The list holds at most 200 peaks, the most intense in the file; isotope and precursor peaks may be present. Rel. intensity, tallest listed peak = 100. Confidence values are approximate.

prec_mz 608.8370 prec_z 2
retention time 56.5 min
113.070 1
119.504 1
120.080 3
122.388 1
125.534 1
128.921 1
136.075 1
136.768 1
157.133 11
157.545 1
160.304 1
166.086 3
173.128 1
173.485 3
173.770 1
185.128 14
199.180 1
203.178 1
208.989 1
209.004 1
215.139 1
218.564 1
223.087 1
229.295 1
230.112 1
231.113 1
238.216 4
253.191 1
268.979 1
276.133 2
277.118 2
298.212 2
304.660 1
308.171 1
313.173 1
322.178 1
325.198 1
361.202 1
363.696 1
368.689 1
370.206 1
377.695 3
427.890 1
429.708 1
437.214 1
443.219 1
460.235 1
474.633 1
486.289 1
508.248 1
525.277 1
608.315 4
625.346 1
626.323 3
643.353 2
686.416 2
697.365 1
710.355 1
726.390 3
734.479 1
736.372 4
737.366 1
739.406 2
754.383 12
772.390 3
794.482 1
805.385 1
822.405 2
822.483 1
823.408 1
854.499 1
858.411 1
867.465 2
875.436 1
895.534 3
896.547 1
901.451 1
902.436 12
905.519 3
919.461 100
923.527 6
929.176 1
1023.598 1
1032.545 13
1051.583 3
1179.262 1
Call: ALLPAREATQF (confident)
Chemical formula: C55H89N15O16; Calculated mass: 1215.6612 Da; Precursor error: -1.4 ppm; Matched intensity: 71%; Cleavages seen: 6 of 10; Observed mass: 1215.659 Da
Assignments: 919.461 y8, 185.128 b2, 1032.545 y9, 902.436 y8-NH3, 157.133 a2, 923.527 b9, 905.519 b9-H2O, 626.323 PAREAT internal, 166.086 y1, 1051.583 b10, 120.080 Imm-F, 895.534 a9, 822.405 y7, 276.133 y2-H2O, 277.118 y2-NH3, 298.212 b3, 1023.598 a10, 901.451 y8-H2O, 460.235 y8^2, 230.112 TQ internal, 525.277 PAREA internal, 794.482 a8, 325.198 PAR internal, 805.385 y7-NH3, 822.483 b8, 823.408 y7 13C

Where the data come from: This one is from Homo sapiens. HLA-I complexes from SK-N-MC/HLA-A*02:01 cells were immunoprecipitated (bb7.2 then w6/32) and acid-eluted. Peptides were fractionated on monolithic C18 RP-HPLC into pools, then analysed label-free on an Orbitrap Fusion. Recorded for this sample: run type: fraction series; strain: SK-N-MC expressing HLA-A*02:01; material: cells; health: Ewing sarcoma; treatment: untreated; extract: HLA class I peptides (bb7.2 immunoprecipitation); fraction: 10. Prep note: protease digestion skipped. The mass spectrometer used for acquisition was Orbitrap Fusion.